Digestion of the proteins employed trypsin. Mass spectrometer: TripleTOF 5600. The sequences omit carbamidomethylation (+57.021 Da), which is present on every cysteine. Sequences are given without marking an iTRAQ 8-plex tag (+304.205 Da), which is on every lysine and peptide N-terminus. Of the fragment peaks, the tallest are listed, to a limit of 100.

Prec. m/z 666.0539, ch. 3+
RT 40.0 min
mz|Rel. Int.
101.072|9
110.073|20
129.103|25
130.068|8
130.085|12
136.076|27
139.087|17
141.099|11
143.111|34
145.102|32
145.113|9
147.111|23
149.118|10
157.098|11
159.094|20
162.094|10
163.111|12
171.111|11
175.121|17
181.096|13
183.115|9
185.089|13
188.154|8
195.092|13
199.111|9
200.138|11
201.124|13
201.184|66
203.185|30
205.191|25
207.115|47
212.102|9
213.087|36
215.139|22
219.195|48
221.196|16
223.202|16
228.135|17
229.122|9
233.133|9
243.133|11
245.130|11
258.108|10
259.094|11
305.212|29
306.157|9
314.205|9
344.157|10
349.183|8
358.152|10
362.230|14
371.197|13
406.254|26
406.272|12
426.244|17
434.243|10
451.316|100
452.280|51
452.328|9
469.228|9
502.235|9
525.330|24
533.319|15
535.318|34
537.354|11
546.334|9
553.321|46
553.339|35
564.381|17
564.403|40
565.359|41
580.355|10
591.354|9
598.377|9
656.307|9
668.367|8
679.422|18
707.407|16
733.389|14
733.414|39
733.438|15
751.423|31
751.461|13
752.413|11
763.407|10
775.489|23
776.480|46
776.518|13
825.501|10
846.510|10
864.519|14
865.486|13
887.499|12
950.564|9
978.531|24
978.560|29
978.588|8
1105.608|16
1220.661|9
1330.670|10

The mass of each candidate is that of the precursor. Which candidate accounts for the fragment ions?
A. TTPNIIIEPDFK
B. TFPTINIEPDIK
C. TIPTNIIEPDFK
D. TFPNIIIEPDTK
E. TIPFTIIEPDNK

Answer: B
Matching the b and y ions to the spectrum gives 3 for A, 10 for B, 3 for C, 3 for D and 4 for E.

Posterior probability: 99%
Ion assignments:
* 305.212 = intact tag
* 406.254 = b1
* 451.316 = y1
* 525.330 = a2
* 535.318 = b2-H2O
* 553.321 = b2
* 564.403 = y2
* 679.422 = y3
* 733.414 = b4-H2O
* 751.423 = b4
* 776.480 = y4
* 846.510 = b5-H2O
* 864.519 = b5
* 887.499 = y5-H2O
* 978.560 = b6
* 1220.661 = b8